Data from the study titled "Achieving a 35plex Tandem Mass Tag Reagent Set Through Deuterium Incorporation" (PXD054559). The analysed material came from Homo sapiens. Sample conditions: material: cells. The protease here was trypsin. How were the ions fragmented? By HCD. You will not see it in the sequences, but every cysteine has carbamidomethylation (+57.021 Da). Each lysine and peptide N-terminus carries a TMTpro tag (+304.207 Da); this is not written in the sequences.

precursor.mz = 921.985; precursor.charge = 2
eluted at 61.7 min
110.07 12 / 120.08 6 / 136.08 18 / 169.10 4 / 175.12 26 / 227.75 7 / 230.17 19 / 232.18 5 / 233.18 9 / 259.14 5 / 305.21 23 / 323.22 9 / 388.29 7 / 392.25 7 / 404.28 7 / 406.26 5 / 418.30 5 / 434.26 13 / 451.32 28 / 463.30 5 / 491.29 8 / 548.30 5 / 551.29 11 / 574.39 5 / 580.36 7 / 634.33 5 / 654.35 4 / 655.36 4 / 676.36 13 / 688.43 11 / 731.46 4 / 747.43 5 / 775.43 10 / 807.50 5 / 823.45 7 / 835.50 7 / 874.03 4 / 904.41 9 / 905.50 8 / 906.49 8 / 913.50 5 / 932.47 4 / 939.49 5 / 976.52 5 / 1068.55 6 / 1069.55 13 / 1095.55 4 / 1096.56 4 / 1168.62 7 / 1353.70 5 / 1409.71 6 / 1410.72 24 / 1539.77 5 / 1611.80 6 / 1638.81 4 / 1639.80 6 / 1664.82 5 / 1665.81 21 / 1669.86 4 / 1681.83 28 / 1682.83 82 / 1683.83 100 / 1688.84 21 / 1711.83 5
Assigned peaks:
| m/z | ion |
|---|---|
| 175.12 | y1 |
| 305.21 | intact tag |
| 136.08 | imm(Y) |
| 676.36 | b4 |
| 434.26 | b1 |
| 775.43 | b5 |
| 1068.55 | y10 |
| 1409.71 | y14 |
| 548.30 | b3 |
| 406.26 | a1 |
| 259.14 | y2-NH3 |
| 747.43 | a5 |
| 634.33 | y6 |
| 1096.56 | b8 |
Proposed peptide: EGGQVYGTLGGMLTR
Confidence: 99%
Not ruled out: none found
Mods: only the fixed ones | Formula: C73[13C]7H132N20[15N]2O25S | Theoretical neutral mass: 1841.9630 Da | Share of listed intensity explained: 20% | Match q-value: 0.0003 | Taxon: Homo sapiens | Observed mass: 1841.955 Da | Residues the ladder does not order: Y6-T8, G10-T14